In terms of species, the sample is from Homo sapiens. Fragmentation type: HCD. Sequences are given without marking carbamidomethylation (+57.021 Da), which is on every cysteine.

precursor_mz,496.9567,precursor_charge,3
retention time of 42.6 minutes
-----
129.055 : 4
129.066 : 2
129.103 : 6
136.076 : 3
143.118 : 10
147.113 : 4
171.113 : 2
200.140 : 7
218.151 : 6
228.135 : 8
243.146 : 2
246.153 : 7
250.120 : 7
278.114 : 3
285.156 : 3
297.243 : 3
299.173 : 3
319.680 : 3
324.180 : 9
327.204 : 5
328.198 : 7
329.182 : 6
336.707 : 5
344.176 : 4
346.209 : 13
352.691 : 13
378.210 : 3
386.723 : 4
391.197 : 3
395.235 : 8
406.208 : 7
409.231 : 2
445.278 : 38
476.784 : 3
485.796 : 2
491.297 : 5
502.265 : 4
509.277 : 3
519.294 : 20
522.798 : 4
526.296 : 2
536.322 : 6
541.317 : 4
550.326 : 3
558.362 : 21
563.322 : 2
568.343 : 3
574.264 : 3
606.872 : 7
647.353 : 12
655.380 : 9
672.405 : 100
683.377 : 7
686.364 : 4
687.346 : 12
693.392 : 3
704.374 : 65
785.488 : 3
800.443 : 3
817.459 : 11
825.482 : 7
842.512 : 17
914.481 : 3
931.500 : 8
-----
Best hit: KNYIQGINLVQAK [confident, 99%]
Modified residues: none; Molecular formula: C67H113N19O19; Monoisotopic mass: 1487.8460 Da; Mass error: +1.5 ppm; Organism: Homo sapiens; Precursor neutral mass: 1487.848 Da; Order not shown by the fragments: K1-N2
Identified fragments:
mz,ion
147.113,y1
218.151,y2
346.209,y3
445.278,y4
558.362,y5
672.405,y6
336.707,y6 2+
785.488,y7
842.512,y8
243.146,b2
406.208,b3
519.294,b4
647.353,b5
324.180,b5 2+
704.374,b6
352.691,b6 2+
817.459,b7
409.231,b7 2+
931.500,b8
522.798,b9 2+
129.103,y1-H2O
200.140,y2-H2O
328.198,y3-H2O
329.182,y3-NH3
655.380,y6-NH3
825.482,y8-NH3
502.265,b4-NH3
686.364,b6-H2O
687.346,b6-NH3
344.176,b6-NH3 2+
914.481,b8-NH3
563.322,b10-H2O 2+
378.210,a3
491.297,a4
143.118,int GI-CO
171.113,int GI
228.135,int IN
250.120,int NY-CO
278.114,int NY
285.156,int GIN
299.173,int IQG
327.204,int NLV
391.197,int NYI
136.076,imm(Y)